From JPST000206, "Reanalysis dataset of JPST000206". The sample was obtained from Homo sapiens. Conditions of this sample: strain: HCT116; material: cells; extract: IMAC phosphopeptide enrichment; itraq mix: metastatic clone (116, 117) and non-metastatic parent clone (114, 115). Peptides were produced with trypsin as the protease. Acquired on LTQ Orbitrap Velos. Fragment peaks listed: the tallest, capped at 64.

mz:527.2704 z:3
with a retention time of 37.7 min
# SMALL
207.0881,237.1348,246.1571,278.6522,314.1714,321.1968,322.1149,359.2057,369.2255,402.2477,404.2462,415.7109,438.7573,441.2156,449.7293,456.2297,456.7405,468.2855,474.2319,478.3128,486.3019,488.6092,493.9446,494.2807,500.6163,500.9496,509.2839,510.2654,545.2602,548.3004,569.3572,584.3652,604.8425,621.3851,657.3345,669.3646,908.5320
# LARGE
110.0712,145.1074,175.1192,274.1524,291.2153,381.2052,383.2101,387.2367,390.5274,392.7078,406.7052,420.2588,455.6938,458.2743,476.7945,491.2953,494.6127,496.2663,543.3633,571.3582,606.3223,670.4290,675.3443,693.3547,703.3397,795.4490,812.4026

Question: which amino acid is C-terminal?
K (lysine).

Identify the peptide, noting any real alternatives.
1. [iTRAQ4plex]-EIAIVHS[Phospho]DAEK[iTRAQ4plex] - firm

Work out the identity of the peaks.
110.07 immonium H | 145.11 tag ion | 237.13 internal VH | 274.15 b1 | 291.22 y1 | 369.23 b2-H2O | 387.24 b2 | 402.25 y2-H2O | 404.25 b6(2+) | 406.71 y6-H3PO4(2+) | 420.26 y2 | 438.76 b7-H3PO4(2+) | 455.69 y6(2+) | 458.27 b3 | 491.30 y3 | 494.61 precursor-H3PO4(3+) | 496.27 b8-H3PO4(2+) | 543.36 a4 | 545.26 b8(2+) | 548.30 y9-H3PO4(2+) | 571.36 b4 | 604.84 y10-H3PO4(2+) | 606.32 y4 | 670.43 b5 | 675.34 y5-H3PO4 | 812.40 y6-H3PO4

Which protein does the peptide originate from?
Pinin (PNN, Q9H307), residues 341 to 351.

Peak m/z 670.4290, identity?
m/z 670.4290 represents b5, namely the first 5 residues (EIAIV), charge 1+.